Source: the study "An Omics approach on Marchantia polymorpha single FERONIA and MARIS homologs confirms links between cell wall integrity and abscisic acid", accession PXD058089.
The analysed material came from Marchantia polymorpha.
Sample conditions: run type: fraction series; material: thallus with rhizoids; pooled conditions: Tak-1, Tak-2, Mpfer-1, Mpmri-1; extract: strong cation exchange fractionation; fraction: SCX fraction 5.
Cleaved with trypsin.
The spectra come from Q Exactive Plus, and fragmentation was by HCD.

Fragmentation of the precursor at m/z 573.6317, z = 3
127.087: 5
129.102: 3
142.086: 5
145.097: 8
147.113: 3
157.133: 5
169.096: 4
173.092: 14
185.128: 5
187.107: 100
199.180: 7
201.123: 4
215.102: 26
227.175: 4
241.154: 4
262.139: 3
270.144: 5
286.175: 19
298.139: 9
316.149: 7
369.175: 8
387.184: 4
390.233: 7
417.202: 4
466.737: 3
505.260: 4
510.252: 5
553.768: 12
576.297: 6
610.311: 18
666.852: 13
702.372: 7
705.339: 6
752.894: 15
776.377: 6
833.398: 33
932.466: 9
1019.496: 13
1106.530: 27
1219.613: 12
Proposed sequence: DVTAILSSVGAEADKDK, 99%
Modified residues: none | Theoretical neutral mass: 1717.8734 Da | Mass error: -0.1 ppm | Bonds covered: 15 of 16 | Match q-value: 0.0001 | Species: Marchantia polymorpha | Neutral mass: 1717.873 Da
Fragment assignments:
147.11	y1+ +K
262.14	y2+ +D
390.23	y3+ +K
505.26	y4+ +D
576.30	y5+ +A
705.34	y6+ +E
776.38	y7+ +A
833.40	y8+ +G
417.20	y8++
932.47	y9+ +V
466.74	y9++
1019.50	y10+ +S
510.25	y10++
1106.53	y11+ +S
553.77	y11++
1219.61	y12+ +L
610.31	y12++
666.85	y13++ +I
702.37	y14++ +A
752.89	y15++ +T
215.10	b2+ +DV
316.15	b3+ +T
387.18	b4+ +A
129.10	y1-H2O+
298.14	b3-H2O+
369.18	b4-H2O+
187.11	a2+
145.10	int TA-CO
157.13	int AI-CO
173.09	int TA
185.13	int AI
199.18	int IL-CO
201.12	int VT
227.18	int IL
286.18	int TAI